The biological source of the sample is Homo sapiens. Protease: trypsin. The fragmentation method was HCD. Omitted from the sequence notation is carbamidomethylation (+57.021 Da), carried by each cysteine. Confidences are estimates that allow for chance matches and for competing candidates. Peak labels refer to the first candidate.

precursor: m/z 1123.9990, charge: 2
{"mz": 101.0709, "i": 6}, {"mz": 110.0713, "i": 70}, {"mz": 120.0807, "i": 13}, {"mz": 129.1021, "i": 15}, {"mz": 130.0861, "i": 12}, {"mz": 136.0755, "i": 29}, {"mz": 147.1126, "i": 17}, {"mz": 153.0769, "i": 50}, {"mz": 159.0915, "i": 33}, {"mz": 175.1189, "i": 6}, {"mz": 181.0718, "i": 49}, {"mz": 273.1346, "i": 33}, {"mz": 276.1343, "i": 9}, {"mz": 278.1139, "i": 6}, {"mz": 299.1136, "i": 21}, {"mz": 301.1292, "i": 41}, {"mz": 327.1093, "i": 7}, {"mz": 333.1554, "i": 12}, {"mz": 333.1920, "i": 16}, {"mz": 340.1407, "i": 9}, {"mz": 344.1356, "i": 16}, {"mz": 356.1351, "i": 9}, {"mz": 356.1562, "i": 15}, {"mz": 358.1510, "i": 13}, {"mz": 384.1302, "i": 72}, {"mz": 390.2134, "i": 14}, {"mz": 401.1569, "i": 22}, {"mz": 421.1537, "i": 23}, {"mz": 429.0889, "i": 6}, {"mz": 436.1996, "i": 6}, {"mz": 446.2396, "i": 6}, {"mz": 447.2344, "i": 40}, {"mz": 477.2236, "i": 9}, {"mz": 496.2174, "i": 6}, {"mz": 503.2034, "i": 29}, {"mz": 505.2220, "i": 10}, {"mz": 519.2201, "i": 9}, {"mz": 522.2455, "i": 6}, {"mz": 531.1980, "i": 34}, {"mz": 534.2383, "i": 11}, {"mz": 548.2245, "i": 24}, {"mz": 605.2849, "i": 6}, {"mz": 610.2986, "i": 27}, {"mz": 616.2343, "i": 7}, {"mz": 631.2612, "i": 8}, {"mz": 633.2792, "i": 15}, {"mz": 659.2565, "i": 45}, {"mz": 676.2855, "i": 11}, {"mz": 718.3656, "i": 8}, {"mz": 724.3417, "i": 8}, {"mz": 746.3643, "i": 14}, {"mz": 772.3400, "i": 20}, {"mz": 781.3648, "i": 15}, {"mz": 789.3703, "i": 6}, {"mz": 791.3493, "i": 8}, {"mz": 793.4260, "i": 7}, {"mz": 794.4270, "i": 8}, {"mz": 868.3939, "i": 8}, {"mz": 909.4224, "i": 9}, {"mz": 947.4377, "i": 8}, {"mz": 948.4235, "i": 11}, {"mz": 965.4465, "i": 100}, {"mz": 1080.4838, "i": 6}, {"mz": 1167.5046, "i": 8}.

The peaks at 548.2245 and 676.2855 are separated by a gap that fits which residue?
The difference is 128.0610, which corresponds to glutamine (Q), residue mass 128.0586.

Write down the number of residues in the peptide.
It has 19 residues.

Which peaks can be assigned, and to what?
imm. Q (101.0709) | imm. H (110.0713) | imm. F (120.0807) | y1-H2O (129.1021) | y1-NH3 (130.0861) | imm. Y (136.0755) | y1 (147.1126) | a1 (153.0769) | imm. W (159.0915) | b1 (181.0718) | internal FQ (276.1343) | internal NY (278.1139) | internal GGW (301.1292) | internal GFQ (333.1554) | y2 (333.1920) | b2 (344.1356) | internal PSGN (356.1562) | y3 (390.2134) | b3 (401.1569) | internal GFQL (446.2396) | y4 (447.2344) | internal YGFQ (496.2174) | internal PSGNY (519.2201) | b4 (548.2245) | y5 (610.2986) | b5-NH3 (659.2565) | b5 (676.2855) | y6 (724.3417) | b6-NH3 (772.3400) | y7 (781.3648) | b6 (789.3703) | y8 (868.3939) | y9-H2O (947.4377) | y9-NH3 (948.4235) | y9 (965.4465) | b8 (1080.4838)

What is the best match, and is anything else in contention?
(carb)-HYGFQLYQSDPSGNYGGWK
Probability: 99%
Other possibilities: none

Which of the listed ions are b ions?
b1, b2, b3, b4, b5, b6 and b8.

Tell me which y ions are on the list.
y1, y2, y3, y4, y5, y6, y7, y8 and y9.

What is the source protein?
Proteasome subunit alpha type-4 (PSMA4, P25789), residues 142 to 160.